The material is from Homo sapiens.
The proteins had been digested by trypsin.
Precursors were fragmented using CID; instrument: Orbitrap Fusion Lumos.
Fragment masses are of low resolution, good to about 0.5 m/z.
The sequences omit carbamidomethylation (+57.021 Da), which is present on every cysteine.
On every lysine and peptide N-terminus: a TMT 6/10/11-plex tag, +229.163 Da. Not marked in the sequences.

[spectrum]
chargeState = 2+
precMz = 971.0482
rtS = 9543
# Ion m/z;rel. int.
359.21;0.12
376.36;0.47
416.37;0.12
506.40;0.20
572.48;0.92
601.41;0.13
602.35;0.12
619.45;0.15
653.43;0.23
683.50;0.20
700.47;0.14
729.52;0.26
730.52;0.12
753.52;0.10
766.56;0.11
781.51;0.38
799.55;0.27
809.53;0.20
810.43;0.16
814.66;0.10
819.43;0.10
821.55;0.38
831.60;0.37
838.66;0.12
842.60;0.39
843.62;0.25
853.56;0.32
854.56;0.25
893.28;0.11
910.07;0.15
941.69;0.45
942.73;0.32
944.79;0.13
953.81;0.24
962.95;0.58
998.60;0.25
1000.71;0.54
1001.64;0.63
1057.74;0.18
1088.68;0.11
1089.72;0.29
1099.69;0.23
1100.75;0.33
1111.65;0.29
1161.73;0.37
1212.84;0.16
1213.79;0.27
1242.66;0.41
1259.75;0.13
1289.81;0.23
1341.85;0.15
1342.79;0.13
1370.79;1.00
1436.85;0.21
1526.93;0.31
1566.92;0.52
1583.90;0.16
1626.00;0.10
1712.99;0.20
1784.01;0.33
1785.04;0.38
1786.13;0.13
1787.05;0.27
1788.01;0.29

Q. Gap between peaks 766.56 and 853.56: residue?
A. The residue matching the gap of 87.00 is serine (S), residue mass 87.03.

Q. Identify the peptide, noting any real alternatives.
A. SVGQQLVFSFNEK (prob. 99%)

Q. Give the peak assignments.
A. 376.36 (y1+); 619.45 (y3+); 766.56 (y4+); 853.56 (y5+); 1000.71 (y6+); 1099.69 (y7+); 1212.84 (y8+); 416.37 (b2+); 601.41 (b4+); 729.52 (b5+); 842.60 (b6+); 941.69 (b7+); 1088.68 (b8+); 1436.85 (b11+); 962.95 (p-NH3++); 730.52 (b5+ 13C); 843.62 (b6+ 13C); 942.73 (b7+ 13C)

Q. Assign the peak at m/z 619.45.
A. The m/z 619.45 peak is y3+, meaning the last 3 residues (NEK), charge 1+.

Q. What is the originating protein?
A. Vesicle-fusing ATPase (NSF, P46459), residues 131 to 143.